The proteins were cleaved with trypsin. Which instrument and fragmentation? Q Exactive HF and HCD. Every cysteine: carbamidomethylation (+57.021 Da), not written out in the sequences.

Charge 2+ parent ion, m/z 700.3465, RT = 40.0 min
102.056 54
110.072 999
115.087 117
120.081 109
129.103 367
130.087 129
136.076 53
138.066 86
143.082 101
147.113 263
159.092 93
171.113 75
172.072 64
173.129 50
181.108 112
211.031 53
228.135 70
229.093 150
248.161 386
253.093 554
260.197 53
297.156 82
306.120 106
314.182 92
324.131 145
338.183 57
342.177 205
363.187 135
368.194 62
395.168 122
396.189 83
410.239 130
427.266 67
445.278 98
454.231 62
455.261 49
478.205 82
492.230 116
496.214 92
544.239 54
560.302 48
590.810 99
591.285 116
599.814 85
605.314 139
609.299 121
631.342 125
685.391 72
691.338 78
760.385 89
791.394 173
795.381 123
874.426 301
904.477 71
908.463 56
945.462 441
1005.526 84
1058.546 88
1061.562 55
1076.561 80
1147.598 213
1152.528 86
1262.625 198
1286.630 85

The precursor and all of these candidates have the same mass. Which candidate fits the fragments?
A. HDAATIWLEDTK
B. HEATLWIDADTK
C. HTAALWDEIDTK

(A)

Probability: 0.99
Peaks accounted for:
y1: 147.11
y2: 248.16
y3: 363.19
y4: 492.23
y5: 605.31
y6: 791.39
y7: 904.48
y8: 1005.53
y9: 1076.56
y10: 1147.60
y11: 1262.63
b2: 253.09
b3: 324.13
b4: 395.17
b5: 496.21
b6: 609.30
b7: 795.38
b8: 908.46
b10: 1152.53
y1-18: 129.10
y1-17: 130.09
y9-18: 1058.55
b3-18: 306.12
b5-18: 478.21
b6-18: 591.29
prec-18^2: 691.34
internal AA-28: 115.09
internal AA: 143.08
internal WLED: 544.24
Imm-E: 102.06
Imm-H: 110.07
Imm-W: 159.09